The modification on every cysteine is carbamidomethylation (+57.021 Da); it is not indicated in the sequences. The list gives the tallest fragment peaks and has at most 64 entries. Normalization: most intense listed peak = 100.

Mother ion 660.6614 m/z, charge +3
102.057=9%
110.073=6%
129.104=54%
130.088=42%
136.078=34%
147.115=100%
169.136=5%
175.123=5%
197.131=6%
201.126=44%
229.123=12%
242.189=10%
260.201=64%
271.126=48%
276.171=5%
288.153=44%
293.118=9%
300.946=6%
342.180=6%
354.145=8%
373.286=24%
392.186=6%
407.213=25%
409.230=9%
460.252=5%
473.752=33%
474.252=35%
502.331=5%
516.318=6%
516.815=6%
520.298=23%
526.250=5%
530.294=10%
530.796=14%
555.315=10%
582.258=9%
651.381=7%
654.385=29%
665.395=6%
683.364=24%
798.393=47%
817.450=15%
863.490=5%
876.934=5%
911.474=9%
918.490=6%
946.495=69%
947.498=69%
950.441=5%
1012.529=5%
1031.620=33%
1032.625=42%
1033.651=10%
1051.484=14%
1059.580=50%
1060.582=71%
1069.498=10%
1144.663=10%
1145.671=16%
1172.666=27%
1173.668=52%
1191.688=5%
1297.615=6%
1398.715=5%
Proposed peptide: DISEHPSTTTIDYLMTR
Assignment confidence: 0.99
Molecular formula: C84H134N22O31S
Theoretical neutral mass: 1978.9306 Da
Matched intensity: 23%
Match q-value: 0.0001
Protein's organism: Brochothrix thermosphacta
Neutral mass: 1978.962 Da
Order not shown by the fragments: D1-I2, S3-H5, P6-T9
Assigned peaks: 102.06: imm(E), 110.07: imm(H), 136.08: imm(Y), 175.12: y1, 201.13: a2, 229.12: b2, 276.17: y2, 354.15: internal-SEH, 392.19: internal-IDY, 407.21: y3, 520.30: y4, 526.25: b10-H2O(2+), 582.26: b5, 683.36: y5, 798.39: y6, 911.47: y7, 950.44: b9-H2O, 1012.53: y8, 1051.48: b10-H2O, 1069.50: b10, 1297.62: b12, 1398.72: y12

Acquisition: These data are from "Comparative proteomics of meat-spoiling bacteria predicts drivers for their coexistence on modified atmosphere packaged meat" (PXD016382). Experimental condition: material: bacterial cells; medium: meat simulation medium; time: exponential growth phase. Digestion: trypsin. Peptides were fragmented with HCD and the spectra were recorded on Q Exactive HF-X.